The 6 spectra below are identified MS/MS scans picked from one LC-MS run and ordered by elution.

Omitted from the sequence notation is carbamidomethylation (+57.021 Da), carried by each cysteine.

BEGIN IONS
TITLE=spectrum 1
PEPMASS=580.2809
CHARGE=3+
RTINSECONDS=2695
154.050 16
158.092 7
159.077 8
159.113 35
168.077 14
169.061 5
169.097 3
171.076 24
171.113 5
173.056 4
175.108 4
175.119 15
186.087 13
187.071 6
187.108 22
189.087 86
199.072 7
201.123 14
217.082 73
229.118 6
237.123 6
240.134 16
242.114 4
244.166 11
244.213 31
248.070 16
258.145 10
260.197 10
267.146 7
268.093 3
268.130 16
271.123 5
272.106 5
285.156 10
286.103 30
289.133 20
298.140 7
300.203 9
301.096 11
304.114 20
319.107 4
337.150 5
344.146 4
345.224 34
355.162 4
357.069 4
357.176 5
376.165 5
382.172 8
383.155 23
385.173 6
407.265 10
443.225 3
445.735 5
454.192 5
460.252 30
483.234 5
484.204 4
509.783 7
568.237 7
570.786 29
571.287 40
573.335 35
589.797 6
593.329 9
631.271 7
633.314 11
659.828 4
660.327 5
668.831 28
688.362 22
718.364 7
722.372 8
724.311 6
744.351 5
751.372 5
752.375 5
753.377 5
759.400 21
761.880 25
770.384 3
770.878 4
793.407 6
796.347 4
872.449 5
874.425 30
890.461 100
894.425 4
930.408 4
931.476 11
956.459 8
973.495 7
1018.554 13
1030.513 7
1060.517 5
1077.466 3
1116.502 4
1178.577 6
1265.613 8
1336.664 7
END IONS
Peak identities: 189.087 a(2), 199.072 b(2)-H2O, 217.082 b(2), 240.134 int SVA-H2O, 258.145 int SVA, 260.197 y(2), 286.103 b(3)-H2O, 298.140 int PAE, 301.096 int ASC-H2O, 304.114 b(3), 319.107 int ASC, 355.162 int PAEG, 376.165 int SCK, 385.173 b(4)-H2O, 407.265 y(3), 445.735 y(8)++, 484.204 int PAEGE, 509.783 y(9)++, 589.797 y(10)++, 593.329 y(5), 631.271 int PAEGEF, 633.314 y(11)++, 659.828 y(12)-H2O++, 660.327 y(12)-H2O++ isotope, 668.831 y(12)++, 718.364 y(13)++, 722.372 y(6), 761.880 y(14)++, 793.407 y(7), 872.449 y(8)-H2O, 890.461 y(8), 1018.554 y(9), 1178.577 y(10), 1265.613 y(11), 1336.664 y(12)
Likeliest peptide: SESVASCKPAEGEFLK, firm
From protein: Serine/threonine-protein phosphatase (EHI_199120, C4LWV7)

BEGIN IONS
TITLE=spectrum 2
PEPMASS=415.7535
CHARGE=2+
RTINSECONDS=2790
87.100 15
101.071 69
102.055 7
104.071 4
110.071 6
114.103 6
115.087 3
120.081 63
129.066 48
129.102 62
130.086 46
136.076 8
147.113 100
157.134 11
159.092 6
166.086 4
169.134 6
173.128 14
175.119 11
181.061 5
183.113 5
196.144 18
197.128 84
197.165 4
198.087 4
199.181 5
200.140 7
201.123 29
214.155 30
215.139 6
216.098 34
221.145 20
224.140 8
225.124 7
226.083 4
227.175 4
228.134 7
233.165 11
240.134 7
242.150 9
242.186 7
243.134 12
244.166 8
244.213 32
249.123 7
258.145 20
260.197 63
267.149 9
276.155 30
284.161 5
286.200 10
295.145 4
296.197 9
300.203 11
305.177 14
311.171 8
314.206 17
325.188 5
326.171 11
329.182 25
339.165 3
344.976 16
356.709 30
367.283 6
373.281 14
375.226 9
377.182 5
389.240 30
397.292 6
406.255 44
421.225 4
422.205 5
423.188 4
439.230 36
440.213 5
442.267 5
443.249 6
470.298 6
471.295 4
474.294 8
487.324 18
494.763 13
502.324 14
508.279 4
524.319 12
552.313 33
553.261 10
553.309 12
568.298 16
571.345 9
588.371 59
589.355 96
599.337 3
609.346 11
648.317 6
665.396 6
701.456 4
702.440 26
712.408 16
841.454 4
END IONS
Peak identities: 101.071 a(2), 102.055 imm(E), 129.066 b(2), 129.102 y(1)-H2O, 130.086 y(1)-NH3, 147.113 y(1), 214.155 a(3), 224.140 b(3)-H2O, 242.150 b(3), 258.145 y(2)-H2O, 276.155 y(2), 296.197 int ISI-H2O, 311.171 b(4)-H2O, 314.206 int ISI, 329.182 b(4), 389.240 y(3), 442.267 b(5), 443.249 int SIIE, 502.324 y(4), 571.345 y(5)-H2O, 589.355 y(5), 702.440 y(6)
Likeliest peptide: GAISIIEK, firm
From protein: dihydropyrimidinase (EHI_024420, C4M0I4)

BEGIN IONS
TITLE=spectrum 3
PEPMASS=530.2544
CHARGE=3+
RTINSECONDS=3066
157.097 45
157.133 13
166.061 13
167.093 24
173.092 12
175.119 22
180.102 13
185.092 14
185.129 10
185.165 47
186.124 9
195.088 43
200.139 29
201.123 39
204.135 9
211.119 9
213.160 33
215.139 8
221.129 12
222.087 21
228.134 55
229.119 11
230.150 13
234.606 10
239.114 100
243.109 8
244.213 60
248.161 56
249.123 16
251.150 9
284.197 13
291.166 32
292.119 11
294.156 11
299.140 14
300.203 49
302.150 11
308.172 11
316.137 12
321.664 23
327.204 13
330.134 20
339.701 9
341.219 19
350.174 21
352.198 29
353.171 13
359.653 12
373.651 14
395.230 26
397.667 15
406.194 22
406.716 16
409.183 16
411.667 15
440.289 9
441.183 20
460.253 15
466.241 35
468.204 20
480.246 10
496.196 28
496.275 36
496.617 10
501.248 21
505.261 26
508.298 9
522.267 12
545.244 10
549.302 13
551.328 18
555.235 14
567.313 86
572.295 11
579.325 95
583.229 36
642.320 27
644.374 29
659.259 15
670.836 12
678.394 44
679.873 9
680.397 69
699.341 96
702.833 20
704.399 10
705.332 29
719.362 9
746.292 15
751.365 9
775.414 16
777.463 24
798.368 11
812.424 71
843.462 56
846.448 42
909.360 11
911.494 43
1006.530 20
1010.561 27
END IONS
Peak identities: 157.097 a(2), 185.092 b(2), 230.150 y(2)-H2O, 248.161 y(2), 292.119 b(5)++, 373.651 b(6)++, 395.230 y(3), 496.196 int PM(+15.99)NH, 496.275 y(4), 549.302 y(5)-H2O, 555.235 a(5), 567.313 y(5), 572.295 y(9)++, 583.229 b(5), 659.259 int PM(+15.99)NHY, 670.836 y(11)-CH4SO++, 680.397 y(6), 702.833 y(11)++, 719.362 y(12)-CH4SO++, 746.292 b(6), 751.365 y(12)++, 843.462 y(7), 909.360 b(7), 1006.530 y(8)
Likeliest peptide: SPM(+15.99)NHYYIATFTK, firm

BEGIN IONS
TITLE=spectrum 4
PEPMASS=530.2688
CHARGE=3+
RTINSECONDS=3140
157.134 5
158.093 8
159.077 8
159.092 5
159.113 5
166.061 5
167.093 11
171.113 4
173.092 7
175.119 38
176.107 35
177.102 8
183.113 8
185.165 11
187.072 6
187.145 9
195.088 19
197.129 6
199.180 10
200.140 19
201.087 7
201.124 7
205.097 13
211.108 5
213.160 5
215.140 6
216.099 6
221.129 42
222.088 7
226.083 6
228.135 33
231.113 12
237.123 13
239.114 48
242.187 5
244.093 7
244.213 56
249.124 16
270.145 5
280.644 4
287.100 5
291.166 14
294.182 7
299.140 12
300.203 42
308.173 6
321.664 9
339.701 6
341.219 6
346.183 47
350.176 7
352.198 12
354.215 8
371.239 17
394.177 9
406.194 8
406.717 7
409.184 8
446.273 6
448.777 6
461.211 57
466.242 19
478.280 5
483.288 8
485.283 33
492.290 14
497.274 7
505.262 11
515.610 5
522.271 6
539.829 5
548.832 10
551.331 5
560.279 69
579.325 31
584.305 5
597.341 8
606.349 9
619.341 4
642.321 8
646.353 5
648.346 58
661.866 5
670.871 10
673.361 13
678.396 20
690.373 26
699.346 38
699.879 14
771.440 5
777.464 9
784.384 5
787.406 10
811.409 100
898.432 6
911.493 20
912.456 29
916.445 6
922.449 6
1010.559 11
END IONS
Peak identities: 158.093 y(1)-NH3, 175.119 y(1), 200.140 a(2), 211.108 b(2)-NH3, 228.135 b(2), 280.644 y(5)++, 287.100 int DGN, 346.183 y(3), 461.211 y(4), 497.274 b(5)-H2O, 560.279 y(5), 584.305 b(6)-H2O, 784.384 b(8)-H2O, 787.406 y(7), 898.432 b(9)-H2O, 916.445 b(9)
Likeliest peptide: LNTSVSAENIVDGNR, firm

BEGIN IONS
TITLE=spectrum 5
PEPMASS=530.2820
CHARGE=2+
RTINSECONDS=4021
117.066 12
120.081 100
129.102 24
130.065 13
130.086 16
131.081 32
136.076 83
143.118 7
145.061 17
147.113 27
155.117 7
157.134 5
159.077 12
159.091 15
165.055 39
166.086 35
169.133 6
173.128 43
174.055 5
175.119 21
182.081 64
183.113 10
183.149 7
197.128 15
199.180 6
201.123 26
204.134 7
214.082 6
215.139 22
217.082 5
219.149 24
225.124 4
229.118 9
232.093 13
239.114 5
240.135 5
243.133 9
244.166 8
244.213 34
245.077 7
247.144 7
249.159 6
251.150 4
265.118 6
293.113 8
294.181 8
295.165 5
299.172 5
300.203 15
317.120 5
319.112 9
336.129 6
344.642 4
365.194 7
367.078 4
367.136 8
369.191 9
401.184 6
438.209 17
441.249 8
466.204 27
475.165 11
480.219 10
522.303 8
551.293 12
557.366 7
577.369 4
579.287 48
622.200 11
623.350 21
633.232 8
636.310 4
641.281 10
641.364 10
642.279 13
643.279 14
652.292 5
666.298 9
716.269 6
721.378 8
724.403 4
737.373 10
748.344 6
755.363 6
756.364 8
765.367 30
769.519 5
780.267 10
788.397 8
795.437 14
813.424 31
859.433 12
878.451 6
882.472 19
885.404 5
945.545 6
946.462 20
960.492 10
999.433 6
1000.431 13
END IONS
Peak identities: 120.081 imm(F), 129.102 y(1)-H2O, 130.086 y(1)-NH3, 147.113 y(1), 173.128 a(2), 183.113 b(2)-H2O, 201.123 b(2), 244.166 a(3), 294.181 y(2), 401.184 b(4)-H2O, 441.249 y(3), 623.350 y(5)-H2O, 641.364 y(5), 724.403 y(6)-CH4SO, 788.397 y(6), 795.437 y(7)-CH4SO, 859.433 y(7), 882.472 y(8)-CH4SO, 946.462 y(8)
Likeliest peptide: ISAM(+15.99)SLFFK, firm
From protein: Uncharacterized protein (EHI_095180, C4M4T0)

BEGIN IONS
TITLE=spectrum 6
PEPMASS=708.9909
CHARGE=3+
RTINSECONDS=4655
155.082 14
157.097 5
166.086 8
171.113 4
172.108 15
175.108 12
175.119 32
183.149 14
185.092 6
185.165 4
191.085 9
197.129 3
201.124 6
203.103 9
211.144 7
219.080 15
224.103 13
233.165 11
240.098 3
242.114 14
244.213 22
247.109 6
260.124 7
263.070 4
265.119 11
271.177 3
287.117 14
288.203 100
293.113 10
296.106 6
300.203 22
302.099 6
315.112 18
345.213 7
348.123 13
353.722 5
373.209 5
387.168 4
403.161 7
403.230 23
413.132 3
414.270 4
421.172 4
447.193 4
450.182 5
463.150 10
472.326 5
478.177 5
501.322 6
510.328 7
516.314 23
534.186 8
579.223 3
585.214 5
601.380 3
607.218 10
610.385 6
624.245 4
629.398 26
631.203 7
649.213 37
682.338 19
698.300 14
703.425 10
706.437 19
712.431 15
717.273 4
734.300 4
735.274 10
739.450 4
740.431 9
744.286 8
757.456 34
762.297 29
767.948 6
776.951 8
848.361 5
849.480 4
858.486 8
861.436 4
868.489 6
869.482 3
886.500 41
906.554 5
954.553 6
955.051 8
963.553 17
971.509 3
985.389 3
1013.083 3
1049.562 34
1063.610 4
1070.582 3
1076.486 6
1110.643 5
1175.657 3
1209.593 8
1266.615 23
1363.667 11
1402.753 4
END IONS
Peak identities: 155.082 b(2)-CH4SO, 175.119 y(1), 183.149 int LP-CO, 191.085 a(2), 211.144 int LP, 219.080 b(2), 265.119 int YE-CO, 271.177 y(2)-NH3, 288.203 y(2), 293.113 int YE, 302.099 int DAD, 315.112 int PGC, 348.123 b(3), 403.161 int YEQ-H2O, 403.230 y(3), 421.172 int YEQ, 463.150 b(4), 478.177 int PGCY, 516.314 y(4), 534.186 b(5), 585.214 b(6)-CH4SO, 607.218 int PGCYE, 629.398 y(5), 631.203 b(6)-H2O, 649.213 b(6), 682.338 y(11)++, 698.300 b(7)-CH4SO, 734.300 a(7), 735.274 int PGCYEQ, 739.450 y(6)-H2O, 740.431 y(6)-NH3, 744.286 b(7)-H2O, 757.456 y(6), 762.297 b(7), 868.489 y(7)-H2O, 886.500 y(7), 1049.562 y(8), 1209.593 y(9), 1266.615 y(10), 1363.667 y(11)
Likeliest peptide: M(+15.99)AEDADLPGCYEQLLDIR, firm
From protein: Pyruvate, phosphate dikinase (PPDK, P37213)

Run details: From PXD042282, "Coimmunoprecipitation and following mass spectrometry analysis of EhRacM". Taxonomy: Entamoeba histolytica HM-1:IMSS. Experimental condition: strain: HM-1:IMSS; material: trophozoites; genotype: empty vector (pEhEx-HA mock); treatment: DSP crosslinking; medium: BIS medium; extract: anti-HA co-immunoprecipitation eluate. Digestion protease: trypsin. Run on Orbitrap Fusion Lumos.